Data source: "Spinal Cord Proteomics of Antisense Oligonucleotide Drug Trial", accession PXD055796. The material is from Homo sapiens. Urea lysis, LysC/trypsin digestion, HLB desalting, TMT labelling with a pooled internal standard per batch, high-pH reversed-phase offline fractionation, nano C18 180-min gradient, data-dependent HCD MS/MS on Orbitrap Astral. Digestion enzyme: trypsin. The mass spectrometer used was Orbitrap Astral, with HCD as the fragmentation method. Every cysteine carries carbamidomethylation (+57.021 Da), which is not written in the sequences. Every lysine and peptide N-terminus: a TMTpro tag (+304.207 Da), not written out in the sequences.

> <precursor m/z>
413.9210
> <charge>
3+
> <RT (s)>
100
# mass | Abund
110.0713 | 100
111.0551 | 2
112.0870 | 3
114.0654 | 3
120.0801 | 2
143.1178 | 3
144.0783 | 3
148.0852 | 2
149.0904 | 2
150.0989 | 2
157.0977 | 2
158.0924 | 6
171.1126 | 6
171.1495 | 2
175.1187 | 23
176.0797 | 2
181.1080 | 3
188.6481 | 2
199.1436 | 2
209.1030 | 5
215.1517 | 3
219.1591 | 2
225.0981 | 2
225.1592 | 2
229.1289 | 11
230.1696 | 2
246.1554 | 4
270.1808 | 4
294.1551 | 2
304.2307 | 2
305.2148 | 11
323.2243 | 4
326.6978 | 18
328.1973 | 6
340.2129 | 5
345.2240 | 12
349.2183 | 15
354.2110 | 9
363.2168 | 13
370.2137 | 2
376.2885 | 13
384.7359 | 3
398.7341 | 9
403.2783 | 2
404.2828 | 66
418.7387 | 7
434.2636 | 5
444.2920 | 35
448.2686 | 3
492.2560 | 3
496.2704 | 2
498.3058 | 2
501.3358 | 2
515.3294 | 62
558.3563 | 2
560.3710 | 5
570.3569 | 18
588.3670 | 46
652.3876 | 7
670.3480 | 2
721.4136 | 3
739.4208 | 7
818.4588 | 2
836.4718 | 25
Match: VPSHAVVAR (0.99)
PTMs: only the fixed ones
Molecular formula: C49[13C]7H95N15[15N]2O14
Monoisotopic mass: 1238.7420 Da
Precursor error: -0.7 ppm
Matched intensity: 89%
Peaks accounted for:
110.0713	immonium H
112.0870	immonium R-NH3
143.1178	AV-CO internal
158.0924	y1-NH3
171.1126	AV internal
171.1495	VV-CO internal
175.1187	y1
181.1080	HA-CO internal
199.1436	VV internal
209.1030	HA internal
225.0981	SH internal
229.1289	y2-NH3
246.1554	y2
270.1808	AVV internal
305.2148	tag ion
326.6978	y6²⁺
328.1973	y3-NH3
345.2240	y3
354.2110	b4-H2O²⁺
363.2168	b4²⁺
370.2137	y7²⁺
376.2885	a1
398.7341	b5²⁺
404.2828	b1
418.7387	y8²⁺
444.2920	y4
448.2686	b6²⁺
492.2560	PSHAV internal
498.3058	y5-NH3
501.3358	b2
515.3294	y5
560.3710	a3
570.3569	b3-H2O
588.3670	b3
652.3876	y6
721.4136	y7-H2O
739.4208	y7
818.4588	y8-H2O
836.4718	y8